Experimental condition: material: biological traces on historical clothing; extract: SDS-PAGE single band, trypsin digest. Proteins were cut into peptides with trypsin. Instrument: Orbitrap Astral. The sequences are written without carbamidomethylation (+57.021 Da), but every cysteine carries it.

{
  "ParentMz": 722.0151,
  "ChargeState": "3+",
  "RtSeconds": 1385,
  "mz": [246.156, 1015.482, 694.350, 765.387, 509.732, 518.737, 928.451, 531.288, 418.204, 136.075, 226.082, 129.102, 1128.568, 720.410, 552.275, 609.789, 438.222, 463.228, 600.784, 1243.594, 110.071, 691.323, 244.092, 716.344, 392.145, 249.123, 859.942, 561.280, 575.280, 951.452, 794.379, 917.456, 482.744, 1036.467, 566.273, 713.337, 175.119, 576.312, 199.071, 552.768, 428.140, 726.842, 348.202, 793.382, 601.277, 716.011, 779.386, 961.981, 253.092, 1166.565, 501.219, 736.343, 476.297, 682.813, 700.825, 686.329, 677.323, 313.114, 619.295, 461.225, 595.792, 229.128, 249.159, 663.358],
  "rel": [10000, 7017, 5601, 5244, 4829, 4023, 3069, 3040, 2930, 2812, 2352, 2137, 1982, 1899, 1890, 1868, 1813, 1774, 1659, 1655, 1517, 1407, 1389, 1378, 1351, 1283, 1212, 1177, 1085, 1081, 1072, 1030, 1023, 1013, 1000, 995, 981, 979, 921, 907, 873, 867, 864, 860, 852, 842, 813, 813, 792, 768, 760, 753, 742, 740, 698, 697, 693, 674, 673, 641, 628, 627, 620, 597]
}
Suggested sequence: ENSDKPLHDISYAYLGDAR [tentative] / ENSDKPIHDISYAYLGDAR [tentative]
The I/L forms fit the peaks equally well.
Neutral mass: 2163.023 Da
Annotated peaks (best match): 110.071 immonium H, 136.075 immonium Y, 175.119 y1, 226.082 b2-H2O, 229.128 y2-NH3, 244.092 b2, 246.156 y2, 253.092 HD internal, 313.114 b3-H2O, 348.202 PLH internal, 418.204 y4, 428.140 b4-H2O, 461.225 b8++, 463.228 PLHD internal, 476.297 KPLH internal, 509.732 b9-H2O++, 518.737 b9++, 531.288 y5, 566.273 b10-H2O++, 575.280 b10++, 576.312 PLHDI internal, 609.789 b11-H2O++, 677.323 y6-NH3, 691.323 b12-H2O++, 694.350 y6, 716.011 precursor-H2O+++, 716.344 precursor-NH3+++, 726.842 b13-H2O++, 765.387 y7, 859.942 y15++, 917.456 y16++, 928.451 y8, 1015.482 y9, 1036.467 b9, 1128.568 y10, 1243.594 y11